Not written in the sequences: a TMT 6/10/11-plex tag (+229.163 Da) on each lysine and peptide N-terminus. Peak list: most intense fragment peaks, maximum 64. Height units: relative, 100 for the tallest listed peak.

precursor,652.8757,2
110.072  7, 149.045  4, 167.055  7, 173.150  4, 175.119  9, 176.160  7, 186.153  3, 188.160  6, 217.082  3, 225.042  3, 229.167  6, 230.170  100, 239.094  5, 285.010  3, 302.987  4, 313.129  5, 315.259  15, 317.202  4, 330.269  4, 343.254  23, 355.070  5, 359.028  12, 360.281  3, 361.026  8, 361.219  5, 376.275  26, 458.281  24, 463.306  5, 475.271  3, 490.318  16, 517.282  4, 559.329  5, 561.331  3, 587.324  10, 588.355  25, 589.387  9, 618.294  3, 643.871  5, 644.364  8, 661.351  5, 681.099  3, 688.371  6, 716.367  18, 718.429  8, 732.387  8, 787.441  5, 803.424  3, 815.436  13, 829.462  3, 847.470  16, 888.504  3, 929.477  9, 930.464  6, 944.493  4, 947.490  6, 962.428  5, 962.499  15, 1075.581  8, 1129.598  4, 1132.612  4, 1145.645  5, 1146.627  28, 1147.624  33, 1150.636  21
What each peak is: 376.275 [y1 +K], 490.318 [y2 +N], 589.387 [y3 +V], 718.429 [y4 +E], 847.470 [y5 +E], 962.499 [y6 +D], 343.254 [b1 +L], 458.281 [b2 +D], 587.324 [b3 +E], 716.367 [b4 +E], 815.436 [b5 +V], 929.477 [b6 +N], 829.462 [y5-H2O], 944.493 [y6-H2O], 315.259 [a1], 559.329 [a3], 688.371 [a4], 787.441 [a5], 643.871 [precursor-H2O²⁺], 644.364 [precursor-NH3²⁺], 230.170 [cleaved tag]
Peptide call: LDEEVNK, near certain, 99%
PTMs: only the fixed ones
Chemical formula: C51[13C]8H99N11[15N]2O19
Calculated mass: 1303.7389 Da
Precursor mass error: -1.6 ppm
Share of listed intensity explained: 53%
Cleavages seen: 6 of 6
Residues the ladder does not order: none

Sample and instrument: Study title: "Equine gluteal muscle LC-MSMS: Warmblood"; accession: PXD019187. The biological source of the sample is Equus caballus. Sample details: strain: Warmblood; material: gluteus medius muscle; mixed groups: myofibrillar myopathy and control horses in one TMT10 set; extract: RIPA buffer protein extract, tryptic peptides. Proteins were cut into peptides with trypsin. Data acquired on Q Exactive HF.